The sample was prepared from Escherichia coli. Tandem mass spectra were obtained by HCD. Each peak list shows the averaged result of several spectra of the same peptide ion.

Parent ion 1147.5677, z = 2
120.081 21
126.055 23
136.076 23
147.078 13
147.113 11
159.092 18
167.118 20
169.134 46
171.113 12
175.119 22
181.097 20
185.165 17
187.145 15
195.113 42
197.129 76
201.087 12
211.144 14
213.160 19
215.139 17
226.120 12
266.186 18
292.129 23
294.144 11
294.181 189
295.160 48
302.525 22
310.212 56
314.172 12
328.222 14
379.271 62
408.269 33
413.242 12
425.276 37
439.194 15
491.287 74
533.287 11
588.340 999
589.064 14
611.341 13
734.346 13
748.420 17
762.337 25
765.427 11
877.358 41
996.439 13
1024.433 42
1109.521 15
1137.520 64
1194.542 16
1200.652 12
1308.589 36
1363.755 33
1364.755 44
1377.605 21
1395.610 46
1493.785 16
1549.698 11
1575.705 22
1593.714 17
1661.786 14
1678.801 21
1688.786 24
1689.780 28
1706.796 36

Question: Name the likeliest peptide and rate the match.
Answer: YQFWHDFLGNSPTIPPVLY (confidence 0.99)

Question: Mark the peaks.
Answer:
588.34 y(5)
294.18 internal PPV
197.13 internal PV
491.29 y(4)
1137.52 b(8)
310.21 internal PVL
1395.61 b(11)
169.13 internal PV-CO
195.11 internal PP
1024.43 b(7)
877.36 b(6)
1308.59 b(10)
1706.80 b(14)
1689.78 b(14)-NH3
762.34 b(5)
1688.79 b(14)-H2O
292.13 b(2)
136.08 imm Y
1575.71 b(13)-H2O
120.08 imm F
1377.61 b(11)-H2O
1678.80 a(14)
167.12 internal PP-CO
213.16 internal VL
159.09 imm W
1593.71 b(13)
185.17 internal VL-CO
215.14 internal TI
1194.54 b(9)
187.15 internal TI-CO
1109.52 a(8)
439.19 b(3)
211.14 internal IP
996.44 a(7)
734.35 a(5)
171.11 internal LG

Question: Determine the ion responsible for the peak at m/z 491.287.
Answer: For m/z 491.287, the assignment is y(4): the last 4 residues (PVLY), charge 1+.